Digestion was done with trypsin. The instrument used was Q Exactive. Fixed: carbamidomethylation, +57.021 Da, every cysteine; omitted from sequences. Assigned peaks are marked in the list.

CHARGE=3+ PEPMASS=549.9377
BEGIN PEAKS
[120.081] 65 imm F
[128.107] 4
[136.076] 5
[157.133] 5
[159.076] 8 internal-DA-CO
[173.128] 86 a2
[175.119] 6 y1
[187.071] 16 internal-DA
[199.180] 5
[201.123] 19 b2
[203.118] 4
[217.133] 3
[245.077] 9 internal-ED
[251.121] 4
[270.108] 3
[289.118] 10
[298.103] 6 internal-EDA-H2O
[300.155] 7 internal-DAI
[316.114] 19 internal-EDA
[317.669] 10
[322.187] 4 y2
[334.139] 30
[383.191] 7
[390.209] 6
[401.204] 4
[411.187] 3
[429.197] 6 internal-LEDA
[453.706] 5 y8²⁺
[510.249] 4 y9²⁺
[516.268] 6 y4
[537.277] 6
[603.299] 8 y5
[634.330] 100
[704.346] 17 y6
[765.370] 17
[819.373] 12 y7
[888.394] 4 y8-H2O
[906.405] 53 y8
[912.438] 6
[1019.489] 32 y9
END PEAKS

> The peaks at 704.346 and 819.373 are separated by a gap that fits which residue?
Taking the difference yields 115.027, in agreement with aspartate (D), residue mass 115.027.

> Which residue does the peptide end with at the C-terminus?
R, that is, arginine.

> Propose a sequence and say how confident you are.
SLEDAIISDTSGHFR
Assignment confidence: confident
Close rivals: none close

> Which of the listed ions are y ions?
y1, y2, y4, y5, y6, y7, y8 and y9.